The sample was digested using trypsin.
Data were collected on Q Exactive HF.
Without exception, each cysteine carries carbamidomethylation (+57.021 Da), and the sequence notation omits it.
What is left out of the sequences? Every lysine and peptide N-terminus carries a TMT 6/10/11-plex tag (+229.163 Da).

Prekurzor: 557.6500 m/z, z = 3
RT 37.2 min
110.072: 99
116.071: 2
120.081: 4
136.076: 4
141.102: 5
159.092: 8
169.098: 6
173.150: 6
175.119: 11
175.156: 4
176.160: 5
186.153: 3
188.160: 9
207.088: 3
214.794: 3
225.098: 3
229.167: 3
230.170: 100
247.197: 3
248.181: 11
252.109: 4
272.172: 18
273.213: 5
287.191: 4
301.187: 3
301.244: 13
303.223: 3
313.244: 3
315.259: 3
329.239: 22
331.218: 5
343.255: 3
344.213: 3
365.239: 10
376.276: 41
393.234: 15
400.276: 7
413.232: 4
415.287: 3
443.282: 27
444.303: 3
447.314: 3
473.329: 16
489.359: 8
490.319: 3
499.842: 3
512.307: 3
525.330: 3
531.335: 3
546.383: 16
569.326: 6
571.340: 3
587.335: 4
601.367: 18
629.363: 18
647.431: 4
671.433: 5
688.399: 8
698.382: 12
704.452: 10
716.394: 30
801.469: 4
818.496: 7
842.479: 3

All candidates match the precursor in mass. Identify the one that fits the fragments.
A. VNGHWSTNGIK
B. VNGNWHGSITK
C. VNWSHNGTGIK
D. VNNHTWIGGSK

Which one? C, VNWSHNGTGIK. Count of matched b and y ions: 5 for A, 3 for B, 10 for C and 3 for D.

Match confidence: fairly high, 90%
Fragment ions:
230.170: intact tag
110.072: imm H
376.276: y1
716.394: b4
443.282: b2
329.239: b1
629.363: b3
601.367: a3
546.383: y3
301.244: a1
698.382: b4-H2O
704.452: y5
489.359: y2
688.399: a4
159.092: imm W
818.496: y6
801.469: y6-NH3
252.109: int(HN)
647.431: y4
225.098: int(SH)
207.088: int(SH-H2O)
415.287: a2
344.213: y5-NH3^2